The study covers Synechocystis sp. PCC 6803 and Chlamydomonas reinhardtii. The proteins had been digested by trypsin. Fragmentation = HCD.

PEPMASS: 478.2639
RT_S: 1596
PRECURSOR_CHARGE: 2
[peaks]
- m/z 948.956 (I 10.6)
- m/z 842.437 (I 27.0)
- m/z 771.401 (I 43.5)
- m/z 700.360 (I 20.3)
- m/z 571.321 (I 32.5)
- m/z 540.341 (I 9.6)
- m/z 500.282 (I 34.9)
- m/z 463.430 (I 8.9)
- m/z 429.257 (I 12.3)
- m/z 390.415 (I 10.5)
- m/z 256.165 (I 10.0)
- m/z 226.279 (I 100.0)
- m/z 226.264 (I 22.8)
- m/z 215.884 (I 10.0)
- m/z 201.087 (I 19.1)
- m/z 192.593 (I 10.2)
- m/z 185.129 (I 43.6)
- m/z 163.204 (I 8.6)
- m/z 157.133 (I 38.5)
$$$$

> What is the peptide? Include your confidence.
LAAEAPGGAAK
Assignment confidence: 0.99

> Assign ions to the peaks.
157.133 a2
185.129 b2
201.087 int. AE
256.165 b3
500.282 y6
571.321 y7
700.360 y8
771.401 y9
842.437 y10

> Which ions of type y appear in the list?
y6, y7, y8, y9 and y10.

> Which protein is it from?
Fe/B12 periplasmic-binding domain-containing protein (CHLRE_06g278168v5, A0A2K3DP07, Chlamydomonas reinhardtii), residues 175 to 185.